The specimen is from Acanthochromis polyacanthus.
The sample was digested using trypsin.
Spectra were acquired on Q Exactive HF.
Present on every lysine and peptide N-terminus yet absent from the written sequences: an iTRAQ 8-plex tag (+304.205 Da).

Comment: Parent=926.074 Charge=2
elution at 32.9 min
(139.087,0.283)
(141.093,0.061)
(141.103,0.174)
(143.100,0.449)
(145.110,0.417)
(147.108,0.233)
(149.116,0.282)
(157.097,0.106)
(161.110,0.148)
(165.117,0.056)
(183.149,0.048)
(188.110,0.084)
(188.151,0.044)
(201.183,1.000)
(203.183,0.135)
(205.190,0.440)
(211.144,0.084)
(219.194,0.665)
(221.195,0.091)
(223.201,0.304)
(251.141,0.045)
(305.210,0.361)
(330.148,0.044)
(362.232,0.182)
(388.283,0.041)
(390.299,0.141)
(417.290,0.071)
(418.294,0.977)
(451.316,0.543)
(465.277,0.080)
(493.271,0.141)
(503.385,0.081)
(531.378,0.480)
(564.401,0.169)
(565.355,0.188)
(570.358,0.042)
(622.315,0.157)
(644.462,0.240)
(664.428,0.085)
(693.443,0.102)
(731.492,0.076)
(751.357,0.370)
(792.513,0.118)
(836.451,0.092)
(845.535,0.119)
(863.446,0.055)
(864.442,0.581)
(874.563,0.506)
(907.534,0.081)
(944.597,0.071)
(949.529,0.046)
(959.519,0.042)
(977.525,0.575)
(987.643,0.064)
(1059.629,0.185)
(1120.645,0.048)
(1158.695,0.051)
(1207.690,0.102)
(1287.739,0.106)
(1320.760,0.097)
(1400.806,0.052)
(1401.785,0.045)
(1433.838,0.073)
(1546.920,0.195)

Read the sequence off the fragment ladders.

A neutral mass of 1850.133 Da follows from the precursor at m/z 926.074 with charge 2+.

y series, read from the C-terminus, beginning at water plus a proton (19.018):
y1 451.316: +432.298 = K(+304.21)
y2 564.401: +113.085 = L/I
y3 693.443: +129.042 = E
y4 792.513: +99.070 = V
y5 907.534: +115.021 = D
y7 1120.645: +213.111 = a gap that could be G + R, or N + V
y9 1320.760: +200.115 = a gap that could be L/I + S, or T + V
y10 1433.838: +113.078 = L/I
MH+ - last y ion: 417.30 = L/I with the terminal +304.21

b ions, from the N-terminus, starting at a proton (1.007):
b1 418.294: +417.287 = L/I with the terminal +304.21
b2 531.378: +113.084 = L/I
b3 644.462: +113.084 = L/I
b4 731.492: +87.030 = S
b5 845.535: +114.043 = N
b6 944.597: +99.062 = V
b7 1059.629: +115.032 = D
b8 1158.695: +99.066 = V
b9 1287.739: +129.044 = E
The gap from the last b ion to the whole peptide (MH+, less water) is 545.39, which corresponds to a gap that could be K(+304.21) + L/I

Peptide match LILSNVDVELK; calc. mass 1850.134 Da. Note that the steps do not separate L from I.

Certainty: 99%
Identified fragments: 418.294 [b_1], 451.316 [y_1], 531.378 [b_2], 305.210 [whole tag], 644.462 [b_3], 1059.629 [b_7], 564.401 [y_2], 390.299 [a_1], 845.535 [b_5], 792.513 [y_4], 1287.739 [b_9], 693.443 [y_3], 1320.760 [y_9], 503.385 [a_2], 907.534 [y_5], 731.492 [b_4], 1433.838 [y_10], 944.597 [b_6], 1158.695 [b_8], 1120.645 [y_7]